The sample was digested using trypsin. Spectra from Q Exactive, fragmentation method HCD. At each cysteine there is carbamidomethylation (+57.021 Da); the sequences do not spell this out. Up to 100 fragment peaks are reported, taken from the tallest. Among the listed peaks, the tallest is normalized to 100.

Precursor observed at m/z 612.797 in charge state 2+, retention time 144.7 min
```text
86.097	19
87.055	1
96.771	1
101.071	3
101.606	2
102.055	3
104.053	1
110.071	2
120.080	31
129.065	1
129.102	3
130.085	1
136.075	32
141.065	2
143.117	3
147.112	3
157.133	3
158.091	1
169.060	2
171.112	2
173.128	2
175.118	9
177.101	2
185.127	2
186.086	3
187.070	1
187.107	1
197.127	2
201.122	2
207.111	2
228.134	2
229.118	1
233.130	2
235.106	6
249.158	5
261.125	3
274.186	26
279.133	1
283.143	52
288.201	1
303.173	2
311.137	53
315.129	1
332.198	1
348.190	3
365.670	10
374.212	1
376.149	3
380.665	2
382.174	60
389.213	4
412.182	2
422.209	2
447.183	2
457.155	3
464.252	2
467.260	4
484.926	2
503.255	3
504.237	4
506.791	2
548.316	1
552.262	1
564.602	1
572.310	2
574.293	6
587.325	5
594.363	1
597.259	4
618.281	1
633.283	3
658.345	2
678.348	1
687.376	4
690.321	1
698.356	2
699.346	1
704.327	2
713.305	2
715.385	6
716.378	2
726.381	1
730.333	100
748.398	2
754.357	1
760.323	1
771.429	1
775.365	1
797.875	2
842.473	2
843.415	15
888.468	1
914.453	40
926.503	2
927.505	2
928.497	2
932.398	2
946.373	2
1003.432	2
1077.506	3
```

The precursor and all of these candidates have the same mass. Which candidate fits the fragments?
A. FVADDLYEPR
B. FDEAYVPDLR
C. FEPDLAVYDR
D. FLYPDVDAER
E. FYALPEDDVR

Candidate E. Looking at matched b and y ions, we get 2 for A, 3 for B, 2 for C, 3 for D and 13 for E.

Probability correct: 99%
Peak labels:
  175.12 y1
  274.19 y2
  389.21 y3
  504.24 y4
  633.28 y5
  730.33 y6
  365.67 y6^2
  843.42 y7
  422.21 y7^2
  914.45 y8
  1077.51 y9
  311.14 b2
  382.17 b3
  158.09 y1-17
  713.31 y6-17
  283.14 a2
  157.13 int(AL-28)
  185.13 int(AL)
  207.11 int(YA-28)
  235.11 int(YA)
  348.19 int(YAL)
  457.16 int(PEDD)
  86.10 imm(L/I)
  102.06 imm(E)
  120.08 imm(F)
  136.08 imm(Y)